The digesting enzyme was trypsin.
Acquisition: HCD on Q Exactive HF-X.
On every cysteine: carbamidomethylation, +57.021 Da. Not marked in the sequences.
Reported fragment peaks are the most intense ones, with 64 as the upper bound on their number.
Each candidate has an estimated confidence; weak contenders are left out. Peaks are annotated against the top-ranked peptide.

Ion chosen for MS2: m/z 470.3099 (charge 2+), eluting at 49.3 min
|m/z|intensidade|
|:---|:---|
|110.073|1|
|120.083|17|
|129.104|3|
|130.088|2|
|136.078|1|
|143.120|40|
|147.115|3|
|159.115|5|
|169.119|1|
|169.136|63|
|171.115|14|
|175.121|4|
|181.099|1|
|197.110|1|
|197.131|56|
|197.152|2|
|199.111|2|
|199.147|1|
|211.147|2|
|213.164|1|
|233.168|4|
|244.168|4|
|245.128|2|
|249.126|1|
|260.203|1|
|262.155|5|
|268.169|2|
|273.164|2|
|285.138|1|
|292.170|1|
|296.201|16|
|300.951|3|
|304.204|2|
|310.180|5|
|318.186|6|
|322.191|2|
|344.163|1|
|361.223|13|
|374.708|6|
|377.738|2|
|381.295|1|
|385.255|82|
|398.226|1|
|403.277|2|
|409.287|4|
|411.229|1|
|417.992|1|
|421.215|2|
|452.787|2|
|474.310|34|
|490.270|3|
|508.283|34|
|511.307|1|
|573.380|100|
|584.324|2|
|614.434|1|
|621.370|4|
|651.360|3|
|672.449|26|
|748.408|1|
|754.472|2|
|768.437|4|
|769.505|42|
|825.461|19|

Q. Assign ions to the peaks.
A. y1 +R (175.121); y2 +S (262.155); y3 +V (361.223); y4 +L (474.310); y5 +V (573.380); y6 +V (672.449); y7 +P (769.505); y7^2 (385.255); b2 +GI (171.115); b3 +P (268.169); y2-17 (245.128); a2 (143.120); int PV-28 (169.136); int PV (197.131); int VV (199.147); int IP (211.147); int VL (213.164); int PVV (296.201); int IPVV (409.287)

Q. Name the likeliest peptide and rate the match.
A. GIPVVLVSR (99%)

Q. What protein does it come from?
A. asparaginase (CKN69_04070, A0A2R7ZUR7, Carnobacterium divergens), residues 257 to 265.

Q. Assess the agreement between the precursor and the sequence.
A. The deviation from the calculated m/z of 470.3029 is +14.8 ppm.

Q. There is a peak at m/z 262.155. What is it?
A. The peak at m/z 262.155 is assigned to y2, which represents the last 2 residues (SR), charge 1+.